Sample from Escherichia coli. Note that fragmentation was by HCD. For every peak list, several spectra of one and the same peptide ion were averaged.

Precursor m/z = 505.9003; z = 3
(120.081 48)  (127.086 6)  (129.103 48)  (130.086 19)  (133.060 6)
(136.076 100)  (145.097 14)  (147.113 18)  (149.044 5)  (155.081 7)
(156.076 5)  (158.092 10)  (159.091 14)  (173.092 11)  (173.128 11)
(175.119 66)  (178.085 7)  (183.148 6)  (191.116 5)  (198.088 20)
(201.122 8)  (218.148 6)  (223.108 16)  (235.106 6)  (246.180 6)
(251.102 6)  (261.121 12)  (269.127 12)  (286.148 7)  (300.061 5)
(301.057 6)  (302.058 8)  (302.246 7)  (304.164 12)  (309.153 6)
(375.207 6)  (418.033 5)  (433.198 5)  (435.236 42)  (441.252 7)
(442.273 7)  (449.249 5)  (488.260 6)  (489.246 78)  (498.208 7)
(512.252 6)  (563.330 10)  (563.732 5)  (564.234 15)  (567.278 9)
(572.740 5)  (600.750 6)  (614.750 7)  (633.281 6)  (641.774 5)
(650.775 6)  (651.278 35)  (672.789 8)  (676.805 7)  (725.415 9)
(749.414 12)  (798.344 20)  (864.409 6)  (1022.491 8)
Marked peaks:
mz,ion
175.119,y1+
435.236,y3+
563.330,y4+
749.414,y5+
375.207,y5++
864.409,y6+
1022.491,y8+
633.281,y10++
676.805,y11++
251.102,b2+
158.092,y1-NH3+
567.278,y9-NH3++
223.108,a2+
136.076,immonium Y
159.091,immonium W
Peptide matches: {"YSDQGTDWKPYR": "very high"}
Modifications: none; Chemical formula: C68H94N18O22; Order not fixed by the main ion series: D3-Q4, G5-T6, P10-Y11